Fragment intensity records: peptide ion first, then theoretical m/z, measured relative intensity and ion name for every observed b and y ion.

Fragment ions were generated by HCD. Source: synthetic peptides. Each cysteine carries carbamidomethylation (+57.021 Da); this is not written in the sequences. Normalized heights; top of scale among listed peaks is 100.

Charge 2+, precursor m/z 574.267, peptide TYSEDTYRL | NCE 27
132.102	1	y1
265.118	21	b2
288.203	1	y2
352.150	3	b3
442.211	1	y7++
451.266	2	y3
481.193	1	b4
508.720	1	b8++
523.743	3	y8++
552.314	6	y4
596.220	1	b5
667.341	13	y5
796.384	12	y6
883.416	100	y7
1046.479	4	y8

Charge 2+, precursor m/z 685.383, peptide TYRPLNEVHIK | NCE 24
147.113	6	y1
260.197	18	y2
397.256	16	y3
421.219	10	b3
496.324	13	y4
555.788	100	b9++
612.330	72	b10++
874.442	16	b7
949.547	11	y8
973.510	28	b8
1110.569	21	b9

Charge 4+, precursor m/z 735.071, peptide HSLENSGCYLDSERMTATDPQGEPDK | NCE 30
147.113	13	y1
225.098	13	b2
334.654	5	b6++
338.182	3	b3
359.193	55	y3
363.164	4	b7++
385.688	56	y7++
443.180	5	b8++
467.225	16	b4
524.711	4	b9++
545.257	24	y5
581.268	23	b5
668.300	14	b6
673.315	8	y6
723.338	10	y13++
725.321	30	b7
770.368	100	y7
787.859	4	y14++
824.855	4	b14++
831.375	29	y15++
885.352	53	b8
888.889	66	y16++
890.375	9	b15++
945.431	49	y17++
976.417	12	b17++
986.443	5	y9
1026.963	35	y18++
1048.415	25	b9
1057.480	4	y10
1084.455	23	b19++

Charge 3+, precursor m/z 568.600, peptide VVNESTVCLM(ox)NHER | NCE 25
175.119	1	y1
199.144	17	b2
304.162	2	y2
313.187	3	b3
351.653	1	y5++
408.195	1	y6++
441.220	1	y3
442.230	1	b4
488.210	4	y7++
529.262	1	b5
537.745	4	y8++
555.263	2	y4
588.268	7	y9++
631.784	24	y10++
696.306	13	y11++
702.299	3	y5
753.327	100	y12++
802.861	15	y13++
815.383	2	y6
975.414	6	y7
1074.482	2	y8
1175.530	1	y9
1262.562	2	y10
1263.571	1	b11

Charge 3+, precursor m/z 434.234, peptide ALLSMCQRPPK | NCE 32
147.113	7	y1
171.113	1	y3++
185.128	45	b2
244.166	12	y2
249.163	1	y4++
298.213	2	b3
313.193	1	y5++
341.218	39	y3
385.245	1	b4
393.208	37	y6++
458.728	48	y7++
497.319	25	y4
502.244	100	y8++
558.786	67	y9++
615.328	4	y10++
625.378	39	y5
785.409	75	y6
916.449	29	y7
1003.481	33	y8
1116.565	1	y9

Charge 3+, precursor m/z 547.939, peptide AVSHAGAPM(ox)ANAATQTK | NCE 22
147.113	1	y1
346.180	1	b8++
419.697	2	b9++
455.216	1	b10++
477.267	1	y4
512.237	1	b11++
524.758	1	y10++
547.756	100	b12++
594.299	1	b7
619.341	1	y6
733.384	1	y7
804.421	1	y8

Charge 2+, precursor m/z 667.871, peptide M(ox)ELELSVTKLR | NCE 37
175.119	31	y1
277.085	77	b2
288.203	10	y2
352.227	3	y6++
390.169	63	b3
408.769	5	y7++
416.298	10	y3
473.290	2	y8++
517.346	31	y4
519.212	13	b4
529.832	5	y9++
594.353	2	y10++
616.414	25	y5
632.296	1	b5
703.446	100	y6
816.530	89	y7
945.573	92	y8
1058.657	55	y9
1160.623	2	b10
1187.699	10	y10

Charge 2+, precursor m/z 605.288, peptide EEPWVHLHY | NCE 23
182.081	2	y1
259.092	12	b2
319.140	5	y2
432.224	2	y3
476.245	100	y7++
514.751	6	b8++
540.767	2	y8++
542.225	1	b4
569.283	11	y4
641.293	2	b5
668.352	6	y5
778.352	1	b6
854.431	4	y6
891.436	1	b7
951.484	26	y7
1028.495	1	b8

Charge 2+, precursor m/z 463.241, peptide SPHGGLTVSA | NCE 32
177.087	100	y2
185.092	2	b2
276.155	3	y3
322.151	6	b3
325.666	2	b7++
375.201	2	b8++
379.172	3	b4
418.717	2	b9++
436.194	3	b5
549.278	12	b6
604.330	1	y7
650.326	39	b7
749.394	21	b8
836.426	3	b9

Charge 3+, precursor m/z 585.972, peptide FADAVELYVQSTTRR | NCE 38
175.119	47	y1
219.113	48	b2
310.677	2	y5++
331.220	2	y2
334.140	49	b3
374.707	4	y6++
405.177	8	b4
424.241	10	y7++
432.268	2	y3
505.773	21	y8++
533.315	2	y4
562.315	47	y9++
620.347	13	y5
626.836	56	y10++
676.370	50	y11++
711.889	83	y12++
748.406	11	y6
769.402	100	y13++
804.921	51	y14++
847.474	9	y7
1010.538	8	y8
1123.622	3	y9
1252.664	3	y10

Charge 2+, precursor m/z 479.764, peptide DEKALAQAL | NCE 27
132.102	100	y1
203.139	94	y2
245.077	17	b2
314.669	14	b6++
331.198	5	y3
373.172	6	b3
378.698	46	b7++
402.235	6	y4
414.217	13	b8++
444.209	25	b4
515.319	1	y5
557.293	39	b5
586.356	1	y6
628.330	65	b6
714.451	14	y7
756.389	74	b7
827.426	59	b8

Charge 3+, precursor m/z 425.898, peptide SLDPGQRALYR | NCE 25
175.119	1	y1
201.123	9	b2
316.150	3	b3
338.182	1	y2
339.706	1	y5++
403.735	1	y6++
432.246	2	y7++
451.266	1	y3
480.772	100	y8++
522.303	1	y4
538.286	27	y9++
594.828	2	y10++
806.463	1	y6

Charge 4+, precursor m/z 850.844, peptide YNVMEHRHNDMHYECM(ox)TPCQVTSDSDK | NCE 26
147.113	5	y1
278.114	25	b2
349.172	13	y3
377.182	8	b3
440.206	2	y8++
464.199	6	y4
534.246	2	b8++
551.231	18	y5
568.748	100	y10++
619.272	13	y11++
619.591	10	b14+++
648.781	10	b10++
652.278	62	y6
672.935	24	b15+++
692.790	2	y12++
714.301	4	b11++
721.947	42	b16+++
740.616	13	y18+++
751.347	37	y7
755.629	35	b17+++
774.324	4	b6
782.830	16	b12++
787.980	6	b18+++
841.324	9	b19+++
864.362	10	b13++
879.405	28	y8
884.010	9	b20+++
917.033	5	b21+++
922.037	4	y22+++
928.883	19	b14++
1008.731	5	y24+++
1008.899	6	b15++
1018.068	3	b24+++
1039.436	19	y9
1041.754	4	y25+++
1067.484	4	b8
1082.416	21	b16++
1132.940	29	b17++
1136.489	85	y10
1237.536	9	y11
1261.482	3	b19++
1325.511	5	b20++